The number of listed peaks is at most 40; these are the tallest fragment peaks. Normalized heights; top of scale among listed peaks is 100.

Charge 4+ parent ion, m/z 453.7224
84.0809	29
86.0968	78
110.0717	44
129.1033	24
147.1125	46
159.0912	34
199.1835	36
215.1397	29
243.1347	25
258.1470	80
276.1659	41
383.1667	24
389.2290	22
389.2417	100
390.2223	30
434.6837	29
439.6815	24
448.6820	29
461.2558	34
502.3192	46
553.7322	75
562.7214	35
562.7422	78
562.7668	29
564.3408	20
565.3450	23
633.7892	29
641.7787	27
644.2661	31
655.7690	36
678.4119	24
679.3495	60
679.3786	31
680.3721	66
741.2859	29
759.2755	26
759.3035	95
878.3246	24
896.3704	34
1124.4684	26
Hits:
1. ERDQDDHIDWLLEK	99%
Modifications: none
Molecular formula: C78H118N22O28
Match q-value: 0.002
Species: Homo sapiens
Neutral mass: 1810.860 Da
Order not fixed by the main ion series: E1-D5, I8-D9
Matched peaks: y3 (389.2417), b6 (759.3035), a2 (258.1470), Imm-L/I (86.0968), b9++ (562.7422), b9-H2O++ (553.7322), y4 (502.3192), y1 (147.1125), Imm-H (110.0717), y2 (276.1659), b10++ (655.7690), Imm-W (159.0912), b7 (896.3704), b5 (644.2661), y9+++ (390.2223), y10-NH3++ (633.7892), Imm-K-NH3 (84.0809), internal LE-CO (215.1397), b7++ (448.6820), b6-H2O (741.2859), b9 (1124.4684), internal LE (243.1347), b7-H2O++ (439.6815), b7-H2O (878.3246), y1-H2O (129.1033), b3-H2O (383.1667)

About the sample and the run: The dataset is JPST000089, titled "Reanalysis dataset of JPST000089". Source species: Homo sapiens. Sample conditions: strain: TIG-120; material: dermal fibroblast cells. Proteolysis was carried out with trypsin. Analysis was carried out on TripleTOF 5600.